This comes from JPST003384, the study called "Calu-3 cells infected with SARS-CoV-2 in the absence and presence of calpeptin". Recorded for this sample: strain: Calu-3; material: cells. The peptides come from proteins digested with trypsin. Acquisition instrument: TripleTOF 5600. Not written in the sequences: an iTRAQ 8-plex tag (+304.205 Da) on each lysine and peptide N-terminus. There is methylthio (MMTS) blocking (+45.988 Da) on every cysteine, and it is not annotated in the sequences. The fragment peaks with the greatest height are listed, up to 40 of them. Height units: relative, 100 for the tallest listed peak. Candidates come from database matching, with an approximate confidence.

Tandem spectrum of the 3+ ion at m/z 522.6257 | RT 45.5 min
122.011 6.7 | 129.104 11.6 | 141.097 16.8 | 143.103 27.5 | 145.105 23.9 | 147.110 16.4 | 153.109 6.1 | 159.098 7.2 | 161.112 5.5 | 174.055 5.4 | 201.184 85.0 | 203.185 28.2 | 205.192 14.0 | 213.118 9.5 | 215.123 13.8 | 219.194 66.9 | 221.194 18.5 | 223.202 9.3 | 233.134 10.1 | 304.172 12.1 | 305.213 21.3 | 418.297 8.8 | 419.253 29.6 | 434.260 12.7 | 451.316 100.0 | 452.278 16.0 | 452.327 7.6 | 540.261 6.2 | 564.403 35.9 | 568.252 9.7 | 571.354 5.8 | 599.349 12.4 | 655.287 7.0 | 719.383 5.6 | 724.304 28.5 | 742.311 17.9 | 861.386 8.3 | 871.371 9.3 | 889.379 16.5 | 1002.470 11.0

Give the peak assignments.
305.213: whole tag
419.253: b1+
451.316: y1+
540.261: a2+
564.403: y2+
568.252: b2+
655.287: b3+
724.304: b4-H2O+
742.311: b4+
861.386: a5+
871.371: b5-H2O+
889.379: b5+
1002.470: b6+

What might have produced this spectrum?
#1 NCSSFLIK - 0.99

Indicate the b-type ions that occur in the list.
b1, b2, b3, b4, b5 and b6.

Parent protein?
Large ribosomal subunit protein eL28 (RPL28, P46779), residues 12 to 19.